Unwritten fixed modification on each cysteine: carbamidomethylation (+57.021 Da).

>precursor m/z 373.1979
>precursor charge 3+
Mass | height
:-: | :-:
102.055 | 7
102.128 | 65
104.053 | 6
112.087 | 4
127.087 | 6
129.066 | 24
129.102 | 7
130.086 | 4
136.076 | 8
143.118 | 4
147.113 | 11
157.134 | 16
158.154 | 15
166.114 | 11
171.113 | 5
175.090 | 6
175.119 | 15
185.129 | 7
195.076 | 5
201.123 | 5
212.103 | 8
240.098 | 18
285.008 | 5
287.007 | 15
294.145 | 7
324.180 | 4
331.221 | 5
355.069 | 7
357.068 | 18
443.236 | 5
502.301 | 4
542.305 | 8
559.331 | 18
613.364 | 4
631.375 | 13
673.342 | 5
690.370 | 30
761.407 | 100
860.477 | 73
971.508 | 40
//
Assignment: EQVAMVERR [very strong, 99%]
Modifications: none
Calculated monoisotopic mass: 1116.5710 Da
Matched intensity: 57%
Bond coverage: 6 of 8
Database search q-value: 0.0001
Neutral mass: 1116.572 Da
Labelled peaks:
102.06 a1
104.05 immonium M
112.09 immonium R-NH3
143.12 internal-VA-CO
166.11 y2^2
171.11 internal-VA
175.12 y1
240.10 b2-H2O
331.22 y2
443.24 y3-NH3
542.31 y4-NH3
559.33 y4
673.34 y5-NH3
690.37 y5
761.41 y6
860.48 y7
971.51 y8-NH3

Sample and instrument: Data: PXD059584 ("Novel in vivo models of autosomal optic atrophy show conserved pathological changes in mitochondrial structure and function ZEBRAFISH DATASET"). This one is from Danio rerio. Conditions of this sample: material: larval heads. The peptides come from proteins digested with trypsin. Acquisition instrument: Q Exactive. Fragment peaks have been charge-reduced to 1+ wherever their charge could be determined.